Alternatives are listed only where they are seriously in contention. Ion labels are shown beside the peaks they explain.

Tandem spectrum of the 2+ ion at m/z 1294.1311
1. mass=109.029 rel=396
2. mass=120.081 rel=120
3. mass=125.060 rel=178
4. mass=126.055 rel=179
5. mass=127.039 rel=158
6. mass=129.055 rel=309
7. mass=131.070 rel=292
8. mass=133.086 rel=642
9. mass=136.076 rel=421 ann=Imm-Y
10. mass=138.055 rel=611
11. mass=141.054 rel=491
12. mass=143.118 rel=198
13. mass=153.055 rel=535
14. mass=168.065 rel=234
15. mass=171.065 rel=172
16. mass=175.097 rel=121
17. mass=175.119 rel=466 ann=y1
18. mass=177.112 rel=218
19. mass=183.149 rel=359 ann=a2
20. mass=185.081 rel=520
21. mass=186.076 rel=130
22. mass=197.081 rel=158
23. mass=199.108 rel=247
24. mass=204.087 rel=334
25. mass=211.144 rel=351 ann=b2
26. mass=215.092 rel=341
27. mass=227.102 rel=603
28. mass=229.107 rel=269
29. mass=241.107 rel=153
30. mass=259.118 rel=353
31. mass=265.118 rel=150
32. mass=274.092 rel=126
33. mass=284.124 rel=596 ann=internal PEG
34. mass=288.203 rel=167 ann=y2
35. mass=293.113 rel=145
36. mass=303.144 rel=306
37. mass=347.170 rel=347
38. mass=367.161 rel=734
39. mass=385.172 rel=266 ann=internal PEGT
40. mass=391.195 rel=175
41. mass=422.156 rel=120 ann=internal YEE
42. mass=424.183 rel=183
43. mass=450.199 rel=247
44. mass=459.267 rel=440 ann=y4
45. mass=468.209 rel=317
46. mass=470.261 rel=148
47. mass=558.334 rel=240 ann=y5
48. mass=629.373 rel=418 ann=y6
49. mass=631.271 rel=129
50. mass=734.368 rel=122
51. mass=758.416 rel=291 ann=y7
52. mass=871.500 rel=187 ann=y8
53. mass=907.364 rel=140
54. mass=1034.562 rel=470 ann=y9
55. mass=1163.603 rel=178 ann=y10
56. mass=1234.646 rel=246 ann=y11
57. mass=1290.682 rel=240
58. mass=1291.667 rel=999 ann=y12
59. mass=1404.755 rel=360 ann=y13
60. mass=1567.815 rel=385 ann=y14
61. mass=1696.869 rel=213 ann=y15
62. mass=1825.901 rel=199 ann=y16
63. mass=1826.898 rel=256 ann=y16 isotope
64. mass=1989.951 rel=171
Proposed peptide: LPEGTTYEEYLGAEYLQ[+0.9840]AVGNIR - secure, 99%
Theoretical neutral mass: 2586.2490 Da
Error: -0.5 ppm
Intensity explained: 40%
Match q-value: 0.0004
Neutral mass: 2586.248 Da
Residues the ladder does not order: L1-P2, E3-Y7, G20-N21

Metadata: Origin (species): Rattus norvegicus. Digested with trypsin.